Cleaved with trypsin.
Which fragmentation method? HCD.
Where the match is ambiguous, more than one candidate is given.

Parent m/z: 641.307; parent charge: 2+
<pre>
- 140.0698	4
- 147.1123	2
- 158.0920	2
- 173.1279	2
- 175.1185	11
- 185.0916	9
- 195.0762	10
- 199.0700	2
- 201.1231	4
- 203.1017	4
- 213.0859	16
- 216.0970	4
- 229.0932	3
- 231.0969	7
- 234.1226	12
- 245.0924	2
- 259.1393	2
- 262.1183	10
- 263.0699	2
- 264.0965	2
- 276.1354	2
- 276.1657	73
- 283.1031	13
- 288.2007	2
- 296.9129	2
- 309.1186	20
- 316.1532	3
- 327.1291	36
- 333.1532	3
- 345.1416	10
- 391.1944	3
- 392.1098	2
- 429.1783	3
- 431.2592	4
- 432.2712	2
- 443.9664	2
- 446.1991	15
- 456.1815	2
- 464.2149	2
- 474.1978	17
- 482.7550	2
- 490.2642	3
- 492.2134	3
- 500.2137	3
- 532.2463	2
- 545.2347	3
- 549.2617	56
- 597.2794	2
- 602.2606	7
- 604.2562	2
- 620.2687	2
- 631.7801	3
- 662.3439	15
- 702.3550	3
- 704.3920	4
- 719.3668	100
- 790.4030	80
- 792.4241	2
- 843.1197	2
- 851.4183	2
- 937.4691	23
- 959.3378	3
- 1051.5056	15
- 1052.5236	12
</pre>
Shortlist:
* ETNFAGIGTDTR - high, 99%
Modified residues: none | Theoretical neutral mass: 1280.5997 Da | Matched intensity: 77% | Cleavages seen: 9 of 11 | Protein: UDP-N-acetylmuramoyl-tripeptide--D-alanyl-D-alanine ligase (murF, Q6MIF5) | Position in protein: 22-33 | Protein's organism: Bdellovibrio bacteriovorus | Neutral mass: 1280.599 Da
Assigned peaks: 175.1185 [y1] | 276.1657 [y2] | 391.1944 [y3] | 549.2617 [y5] | 662.3439 [y6] | 719.3668 [y7] | 790.4030 [y8] | 937.4691 [y9] | 1051.5056 [y10] | 231.0969 [b2] | 345.1416 [b3] | 492.2134 [b4] | 620.2687 [b6] | 158.0920 [y1-NH3] | 259.1393 [y2-NH3] | 213.0859 [b2-H2O] | 327.1291 [b3-H2O] | 474.1978 [b4-H2O] | 545.2347 [b5-H2O] | 602.2606 [b6-H2O] | 203.1017 [a2] | 464.2149 [a4] | 216.0970 [int TN] | 234.1226 [int NF-CO] | 262.1183 [int NF] | 276.1354 [int FAG] | 333.1532 [int NFA]